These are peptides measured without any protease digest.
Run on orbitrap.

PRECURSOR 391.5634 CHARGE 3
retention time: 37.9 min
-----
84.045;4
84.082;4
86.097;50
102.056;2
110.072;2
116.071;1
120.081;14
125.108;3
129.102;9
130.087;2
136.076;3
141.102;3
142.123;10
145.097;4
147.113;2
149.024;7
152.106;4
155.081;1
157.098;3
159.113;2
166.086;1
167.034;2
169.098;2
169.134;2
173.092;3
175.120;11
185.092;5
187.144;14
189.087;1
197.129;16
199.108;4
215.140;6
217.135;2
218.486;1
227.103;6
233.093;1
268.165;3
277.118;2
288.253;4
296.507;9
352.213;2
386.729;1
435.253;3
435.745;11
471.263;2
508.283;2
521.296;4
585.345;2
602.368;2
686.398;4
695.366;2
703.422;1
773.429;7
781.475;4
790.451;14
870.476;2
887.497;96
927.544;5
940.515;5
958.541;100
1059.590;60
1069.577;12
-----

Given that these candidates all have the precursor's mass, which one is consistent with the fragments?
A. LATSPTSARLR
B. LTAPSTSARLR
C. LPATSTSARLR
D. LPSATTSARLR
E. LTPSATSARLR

LTAPSTSARLR, option B. Matched ions (b and y): 6 for A, 9 for B, 6 for C, 5 for D and 7 for E.

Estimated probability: 99%
Identified fragments:
y1 175.12
y5 602.37
y6 703.42
y6²⁺ 352.21
y7 790.45
y8 887.50
y8³⁺ 296.51
y9 958.54
y10 1059.59
b2 215.14
y5-NH3 585.35
y6-NH3 686.40
y7-NH3 773.43
y7-H2O²⁺ 386.73
y8-NH3 870.48
y8-H2O²⁺ 435.25
y8-NH3²⁺ 435.75
y9-H2O 940.52
y9-NH3²⁺ 471.26
y10-H2O²⁺ 521.30
b2-H2O 197.13
b3-H2O 268.17
a2 187.14
internal AP-CO 141.10
internal TA-CO 145.10
internal TA-H2O 155.08
internal PS-CO 157.10
internal AP 169.10
internal TA 173.09
internal PS 185.09
internal ST 189.09
immonium L/I 86.10